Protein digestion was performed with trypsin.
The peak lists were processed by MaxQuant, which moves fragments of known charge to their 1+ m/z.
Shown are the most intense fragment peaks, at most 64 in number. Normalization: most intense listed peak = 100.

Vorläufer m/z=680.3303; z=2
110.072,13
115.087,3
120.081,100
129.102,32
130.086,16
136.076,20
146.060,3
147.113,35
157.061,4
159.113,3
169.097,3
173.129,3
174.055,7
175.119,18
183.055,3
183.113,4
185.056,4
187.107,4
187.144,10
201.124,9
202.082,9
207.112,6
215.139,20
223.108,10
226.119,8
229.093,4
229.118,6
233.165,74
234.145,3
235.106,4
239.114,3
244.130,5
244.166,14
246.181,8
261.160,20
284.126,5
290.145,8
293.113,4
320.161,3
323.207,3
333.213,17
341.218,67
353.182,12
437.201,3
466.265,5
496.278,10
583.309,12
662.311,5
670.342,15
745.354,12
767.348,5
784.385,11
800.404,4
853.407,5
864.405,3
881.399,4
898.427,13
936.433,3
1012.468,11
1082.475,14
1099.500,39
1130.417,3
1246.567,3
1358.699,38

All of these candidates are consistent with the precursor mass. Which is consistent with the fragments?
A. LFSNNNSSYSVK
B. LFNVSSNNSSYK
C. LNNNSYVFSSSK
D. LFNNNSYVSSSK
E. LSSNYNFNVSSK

A. Compare the matched b and y ions: 12 for A, 4 for B, 3 for C, 6 for D and 4 for E.

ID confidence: confident, 99%
Assigned peaks: 120.081 imm F, 129.102 y1-H2O, 130.086 y1-NH3, 136.076 imm Y, 147.113 y1, 159.113 int SV-CO, 169.097 int SV-H2O, 187.107 int SV, 202.082 int SN, 207.112 int FS-CO, 229.093 int NN, 233.165 a2, 235.106 int FS, 246.181 y2, 261.160 b2, 333.213 y3, 437.201 int SYSV, 496.278 y4, 583.309 y5, 670.342 y6, 784.385 y7, 881.399 y8-NH3, 898.427 y8, 1012.468 y9, 1082.475 y10-NH3, 1099.500 y10, 1246.567 y11